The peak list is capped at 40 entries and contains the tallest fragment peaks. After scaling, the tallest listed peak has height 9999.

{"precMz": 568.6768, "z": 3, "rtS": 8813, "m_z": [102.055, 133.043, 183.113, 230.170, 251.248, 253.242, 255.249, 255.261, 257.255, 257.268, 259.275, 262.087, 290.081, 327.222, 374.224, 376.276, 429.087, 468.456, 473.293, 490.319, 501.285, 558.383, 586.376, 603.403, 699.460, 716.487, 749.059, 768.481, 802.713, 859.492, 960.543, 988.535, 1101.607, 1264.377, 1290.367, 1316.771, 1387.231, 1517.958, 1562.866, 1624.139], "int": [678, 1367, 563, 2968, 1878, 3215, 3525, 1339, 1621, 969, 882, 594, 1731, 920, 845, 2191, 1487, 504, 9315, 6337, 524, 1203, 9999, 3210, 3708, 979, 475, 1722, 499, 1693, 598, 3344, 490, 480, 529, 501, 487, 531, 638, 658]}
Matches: {"(tmt)-SGVILC(cam)ELINK(tmt)": "very high"}
Molecular formula: C70[13C]8H136N16[15N]2O21S; Theoretical neutral mass: 1703.0057 Da; Error: +1.7 ppm; Cleavages seen: 9 of 10; Neutral mass: 1703.009 Da
Identified fragments: {"376.276": "y(1)", "490.319": "y(2)", "603.403": "y(3)", "716.487": "y(4)", "374.224": "b(2)", "473.293": "b(3)", "586.376": "b(4)", "699.460": "b(5)", "859.492": "b(6)", "988.535": "b(7)", "558.383": "a(4)", "960.543": "a(7)", "262.087": "int(C(cam)E-CO)", "290.081": "int(C(cam)E)", "102.055": "immonium E", "133.043": "immonium C(cam)", "230.170": "cleaved tag"}

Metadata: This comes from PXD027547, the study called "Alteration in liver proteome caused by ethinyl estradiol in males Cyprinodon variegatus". The sample comes from Cyprinodon variegatus. Conditions of this sample: run type: fraction series; material: liver; sex: male; TMT mix: 5 ethinyl estradiol 100 ng/L pools and 5 solvent control (DMSO) pools; time: 7 days exposure. For digestion, trypsin was used. Which instrument? LTQ Orbitrap Elite.